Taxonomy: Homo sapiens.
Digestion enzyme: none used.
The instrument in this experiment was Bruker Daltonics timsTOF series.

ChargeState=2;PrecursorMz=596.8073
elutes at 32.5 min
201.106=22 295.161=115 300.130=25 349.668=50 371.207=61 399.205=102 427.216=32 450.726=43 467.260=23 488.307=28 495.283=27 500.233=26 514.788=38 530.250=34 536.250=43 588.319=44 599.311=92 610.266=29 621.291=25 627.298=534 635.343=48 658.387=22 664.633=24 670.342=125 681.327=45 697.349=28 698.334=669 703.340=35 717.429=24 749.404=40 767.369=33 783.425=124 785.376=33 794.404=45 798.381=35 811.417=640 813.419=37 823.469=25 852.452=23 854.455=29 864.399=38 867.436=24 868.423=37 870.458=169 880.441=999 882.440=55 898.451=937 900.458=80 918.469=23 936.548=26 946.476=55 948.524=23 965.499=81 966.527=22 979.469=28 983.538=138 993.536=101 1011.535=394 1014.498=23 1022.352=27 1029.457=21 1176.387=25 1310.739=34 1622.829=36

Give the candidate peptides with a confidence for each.
RNQPMALSLY - 99%

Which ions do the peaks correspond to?
295.161,y2
495.283,y4
697.349,y6
794.404,y7
399.205,b3
627.298,b5
698.334,b6
349.668,b6 2+
811.417,b7
898.451,b8
1011.535,b9
610.266,b5-NH3
880.441,b8-H2O
993.536,b9-H2O
371.207,a3
599.311,a5
670.342,a6
783.425,a7
870.458,a8
983.538,a9
300.130,PMA internal

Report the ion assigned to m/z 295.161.
m/z: 295.161 | Ion: y2 | Description: the last 2 residues (LY), charge 1+